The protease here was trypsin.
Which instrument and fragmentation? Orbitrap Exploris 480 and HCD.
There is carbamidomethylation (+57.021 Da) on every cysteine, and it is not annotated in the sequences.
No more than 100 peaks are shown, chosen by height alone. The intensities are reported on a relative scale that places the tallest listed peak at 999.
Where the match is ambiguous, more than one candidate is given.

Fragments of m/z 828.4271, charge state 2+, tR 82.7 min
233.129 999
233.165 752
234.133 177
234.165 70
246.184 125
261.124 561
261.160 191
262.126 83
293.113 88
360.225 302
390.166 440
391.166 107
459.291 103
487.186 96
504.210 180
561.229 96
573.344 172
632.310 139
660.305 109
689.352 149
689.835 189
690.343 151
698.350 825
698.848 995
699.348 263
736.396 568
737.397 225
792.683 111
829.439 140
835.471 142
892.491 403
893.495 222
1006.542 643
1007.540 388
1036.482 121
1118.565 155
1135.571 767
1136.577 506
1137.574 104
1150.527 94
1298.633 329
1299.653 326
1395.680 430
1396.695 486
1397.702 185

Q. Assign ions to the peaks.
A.
* 233.129 = int(PY-CO)
* 233.165 = a2
* 234.133 = int(PY-CO) 13C
* 246.184 = y2
* 261.124 = int(PY)
* 261.160 = b2
* 262.126 = int(PY) 13C
* 293.113 = int(YE)
* 360.225 = y3
* 390.166 = int(PYE)
* 391.166 = int(PYE) 13C
* 459.291 = y4
* 504.210 = int(PYEN)
* 561.229 = int(PYENG)
* 573.344 = y5
* 632.310 = b5-H2O
* 689.352 = y12-H2O++
* 689.835 = y12-NH3++
* 698.350 = y12++
* 698.848 = y12++ 13C
* 699.348 = y12++ 13C2
* 736.396 = y6
* 737.397 = y6 13C
* 835.471 = y7
* 892.491 = y8
* 893.495 = y8 13C
* 1006.542 = y9
* 1007.540 = y9 13C
* 1118.565 = y10-NH3
* 1135.571 = y10
* 1136.577 = y10 13C
* 1137.574 = y10 13C2
* 1298.633 = y11
* 1395.680 = y12
* 1396.695 = y12 13C
* 1397.702 = y12 13C2

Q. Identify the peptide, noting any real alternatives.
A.
1) FLPYENGVYNVNVK - near certain

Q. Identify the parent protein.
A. Calponin-homology (CH) domain-containing protein (RvY_05566-1, A0A1D1UVH0, Ramazzottius varieornatus), residues 2013 to 2026.

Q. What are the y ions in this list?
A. y2, y3, y4, y5, y6, y7, y8, y9, y10, y11 and y12.